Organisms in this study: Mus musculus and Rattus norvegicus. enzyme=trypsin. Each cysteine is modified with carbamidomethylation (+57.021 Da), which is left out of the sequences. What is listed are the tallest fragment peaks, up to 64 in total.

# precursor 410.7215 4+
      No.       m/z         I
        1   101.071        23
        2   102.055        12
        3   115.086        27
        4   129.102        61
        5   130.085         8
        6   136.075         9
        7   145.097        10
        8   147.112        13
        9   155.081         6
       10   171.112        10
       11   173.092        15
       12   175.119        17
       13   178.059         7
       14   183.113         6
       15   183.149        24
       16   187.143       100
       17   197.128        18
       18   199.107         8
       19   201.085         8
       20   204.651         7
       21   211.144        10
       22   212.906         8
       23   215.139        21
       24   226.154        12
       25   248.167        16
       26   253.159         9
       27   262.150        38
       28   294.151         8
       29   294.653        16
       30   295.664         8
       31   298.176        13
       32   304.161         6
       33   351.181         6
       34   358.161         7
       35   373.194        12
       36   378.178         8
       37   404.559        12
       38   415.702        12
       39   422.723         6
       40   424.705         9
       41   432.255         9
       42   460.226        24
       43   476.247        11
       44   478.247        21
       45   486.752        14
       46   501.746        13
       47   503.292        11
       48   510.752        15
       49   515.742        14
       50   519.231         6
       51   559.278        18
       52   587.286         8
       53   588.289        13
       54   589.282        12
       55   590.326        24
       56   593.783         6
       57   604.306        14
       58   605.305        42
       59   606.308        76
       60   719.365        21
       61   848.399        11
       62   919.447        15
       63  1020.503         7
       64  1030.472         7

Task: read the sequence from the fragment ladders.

Charge 4+ and m/z 410.7215 put the neutral mass of the precursor at 1638.857 Da.

Reading the y ions from the C-terminus, with water plus a proton (19.018) as the start:
y1 175.119: +156.101 = R
y2 304.161: +129.042 = E
y3 432.255: +128.094 = K
y4 503.292: +71.037 = A
y5 590.326: +87.034 = S
y6 719.365: +129.039 = E
y7 848.399: +129.034 = E
y8 919.447: +71.048 = A
y9 1020.503: +101.056 = T
Gap from the last y ion to MH+: 619.36 = a stretch of undetermined residues

These singly charged ions give only part of the sequence: <619.36>TAEESAKER.

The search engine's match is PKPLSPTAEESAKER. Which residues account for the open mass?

PKPLSP weighs 619.369, for the gap of 619.36.
Total: 1638.858 Da calculated, 1638.857 Da from the precursor.

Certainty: secure, 99%
Annotation:
175.119	y1
304.161	y2
432.255	y3
503.292	y4
590.326	y5
295.664	y5++
719.365	y6
848.399	y7
424.705	y7++
919.447	y8
460.226	y8++
1020.503	y9
510.752	y9++
559.278	y10++
226.154	b2
351.181	y6-H2O++
415.702	y7-H2O++
501.746	y9-H2O++
593.783	y11-H2O++
253.159	b5-H2O++
298.176	int PLS
102.055	imm(E)